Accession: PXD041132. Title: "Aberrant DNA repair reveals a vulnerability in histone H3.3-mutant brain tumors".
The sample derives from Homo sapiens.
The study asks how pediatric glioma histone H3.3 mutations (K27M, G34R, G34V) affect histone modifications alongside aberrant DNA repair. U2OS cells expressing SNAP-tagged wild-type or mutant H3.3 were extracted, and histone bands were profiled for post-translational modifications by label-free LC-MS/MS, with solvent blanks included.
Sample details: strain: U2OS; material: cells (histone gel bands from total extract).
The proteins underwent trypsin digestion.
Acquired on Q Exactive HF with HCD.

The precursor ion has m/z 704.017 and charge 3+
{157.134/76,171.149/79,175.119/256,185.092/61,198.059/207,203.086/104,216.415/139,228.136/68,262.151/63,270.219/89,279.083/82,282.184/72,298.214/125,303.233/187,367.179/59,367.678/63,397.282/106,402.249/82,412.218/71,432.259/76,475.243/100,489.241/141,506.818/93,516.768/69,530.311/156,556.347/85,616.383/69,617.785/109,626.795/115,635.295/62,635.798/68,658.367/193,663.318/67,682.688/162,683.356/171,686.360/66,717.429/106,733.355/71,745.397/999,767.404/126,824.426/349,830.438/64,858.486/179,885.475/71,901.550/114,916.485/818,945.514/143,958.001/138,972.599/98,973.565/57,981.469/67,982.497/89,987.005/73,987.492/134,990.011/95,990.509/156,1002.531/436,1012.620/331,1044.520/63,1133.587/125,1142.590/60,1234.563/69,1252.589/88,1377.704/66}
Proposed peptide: MM[+15.9949]K[+56.0262]NRPFMGSISQQNIR (confidence 65%); else M[+15.9949]MK[+56.0262]NRPFMGSISQQNIR (confidence 25%)
The peaks do not settle the modification site.
Protein match: PIH1 domain-containing protein 1 (PIH1D1, Q9NWS0)
Position in protein: 164-180
Neutral mass: 2109.029 Da
Peak assignments, assuming the first:
175.119,y1
228.136,int. NI
279.083,b2
367.179,b5++
402.249,y3
489.241,b7++
530.311,y4
617.785,b10-H2O++
626.795,b10++
658.367,y5
682.688,parent-CH4SO+++
733.355,b5
745.397,y6
767.404,y13++
824.426,y14++
858.486,y7
916.485,y15++
945.514,y8
958.001,y16-CH4SO++
990.011,y16++
990.509,y16++ iso1
1002.531,y9
1044.520,b8-CH4SO
1133.587,y10
1234.563,b10-H2O
1252.589,b10
1377.704,y12